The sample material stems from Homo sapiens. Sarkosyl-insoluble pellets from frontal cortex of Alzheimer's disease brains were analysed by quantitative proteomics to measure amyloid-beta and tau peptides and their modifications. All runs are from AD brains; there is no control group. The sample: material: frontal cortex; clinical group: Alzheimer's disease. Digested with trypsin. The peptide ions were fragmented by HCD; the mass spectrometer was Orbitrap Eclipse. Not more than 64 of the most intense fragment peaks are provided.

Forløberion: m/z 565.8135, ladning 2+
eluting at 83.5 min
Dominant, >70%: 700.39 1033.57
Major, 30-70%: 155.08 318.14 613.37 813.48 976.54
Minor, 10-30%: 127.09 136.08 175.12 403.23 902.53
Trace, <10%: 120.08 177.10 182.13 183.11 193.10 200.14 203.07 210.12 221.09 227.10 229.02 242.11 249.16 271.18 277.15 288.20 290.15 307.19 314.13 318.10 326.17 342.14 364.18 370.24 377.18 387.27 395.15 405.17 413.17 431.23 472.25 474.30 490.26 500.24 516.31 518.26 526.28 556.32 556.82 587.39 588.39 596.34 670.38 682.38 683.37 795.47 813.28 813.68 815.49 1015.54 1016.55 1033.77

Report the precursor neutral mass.
Multiplying (m/z − 1.00728) by 2 gives a neutral mass of 1129.612 Da.

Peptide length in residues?
10 residues long.

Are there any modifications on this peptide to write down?
Negative.

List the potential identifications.
1. PGYLSPEVLR (confidence 0.99)

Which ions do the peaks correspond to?
- y1, 175.12
- y2, 288.20
- y3, 387.27
- y4, 516.31
- y5, 613.37
- y5²⁺, 307.19
- y6, 700.39
- y7, 813.48
- y8, 976.54
- y9, 1033.57
- b2, 155.08
- b3, 318.14
- b4, 431.23
- b5, 518.26
- y2-NH3, 271.18
- y3-NH3, 370.24
- y5-NH3, 596.34
- y6-H2O, 682.38
- y6-NH3, 683.37
- y7-H2O, 795.47
- b5-H2O, 500.24
- a2, 127.09
- a3, 290.15
- a4, 403.23
- int GY-CO, 193.10
- int GY, 221.09
- int PE, 227.10
- int YL-CO, 249.16
- int YL, 277.15
- int SPE, 314.13
- int PEV, 326.17
- int YLS, 364.18
- Y immonium, 136.08

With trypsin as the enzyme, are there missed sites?
No, none.

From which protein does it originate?
Calcium/calmodulin-dependent protein kinase type II subunit beta (CAMK2B, Q13554), residues 178 to 187 (not unique: other genes encoding it, 3).

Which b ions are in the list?
b2, b3, b4 and b5.

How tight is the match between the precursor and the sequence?
The theoretical value, m/z 565.8139, yields a relative error of -0.6 ppm.